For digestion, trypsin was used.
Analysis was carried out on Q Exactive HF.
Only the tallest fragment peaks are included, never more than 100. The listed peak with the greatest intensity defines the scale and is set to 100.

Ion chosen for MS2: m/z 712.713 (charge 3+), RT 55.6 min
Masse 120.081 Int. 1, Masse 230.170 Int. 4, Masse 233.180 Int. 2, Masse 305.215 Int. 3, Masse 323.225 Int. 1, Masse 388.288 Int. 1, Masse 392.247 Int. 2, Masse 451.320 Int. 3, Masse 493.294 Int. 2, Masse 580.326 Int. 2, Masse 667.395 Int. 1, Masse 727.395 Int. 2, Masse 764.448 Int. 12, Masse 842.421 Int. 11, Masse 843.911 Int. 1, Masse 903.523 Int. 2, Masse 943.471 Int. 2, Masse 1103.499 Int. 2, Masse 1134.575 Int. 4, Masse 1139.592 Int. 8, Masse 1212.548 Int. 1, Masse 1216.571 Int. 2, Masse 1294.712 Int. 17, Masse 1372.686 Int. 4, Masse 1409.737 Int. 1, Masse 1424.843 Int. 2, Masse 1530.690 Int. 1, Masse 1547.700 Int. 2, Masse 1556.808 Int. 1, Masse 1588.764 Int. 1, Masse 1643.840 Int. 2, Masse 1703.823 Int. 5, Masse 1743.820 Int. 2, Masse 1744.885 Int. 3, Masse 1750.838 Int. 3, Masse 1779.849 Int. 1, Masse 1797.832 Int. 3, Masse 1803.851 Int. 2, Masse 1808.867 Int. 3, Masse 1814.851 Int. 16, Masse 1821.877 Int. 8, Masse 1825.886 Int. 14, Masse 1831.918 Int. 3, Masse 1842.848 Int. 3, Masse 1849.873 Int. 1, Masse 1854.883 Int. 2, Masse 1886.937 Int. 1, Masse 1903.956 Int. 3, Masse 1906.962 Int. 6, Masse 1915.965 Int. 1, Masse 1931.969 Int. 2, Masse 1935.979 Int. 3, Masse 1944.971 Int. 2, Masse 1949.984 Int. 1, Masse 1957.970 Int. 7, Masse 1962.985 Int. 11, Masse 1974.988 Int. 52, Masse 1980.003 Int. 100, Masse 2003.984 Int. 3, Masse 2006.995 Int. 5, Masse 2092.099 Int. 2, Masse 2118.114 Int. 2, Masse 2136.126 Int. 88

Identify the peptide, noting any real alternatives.
[TMTpro]-STSFDTC[Carbamidomethyl]LRPSEK[TMTpro]
P(correct): 99%

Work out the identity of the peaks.
451.32: y1, 667.40: y3, 764.45: y4, 1294.71: y8, 1409.74: y9, 1556.81: y10, 1643.84: y11, 1744.89: y12, 392.25: b1, 493.29: b2, 580.33: b3, 727.40: b4, 842.42: b5, 943.47: b6, 1103.50: b7, 1372.69: b9, 903.52: y5-NH3, 2136.13: prec, 120.08: immonium F, 305.22: whole tag

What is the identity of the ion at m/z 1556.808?
At m/z 1556.808: y10, corresponding to the last 10 residues (FDTCLRPSEK), charge 1+.

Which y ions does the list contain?
y1, y3, y4, y8, y9, y10, y11 and y12.

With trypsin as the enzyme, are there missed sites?
No missed cleavages.

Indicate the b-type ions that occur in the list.
b1, b2, b3, b4, b5, b6, b7 and b9.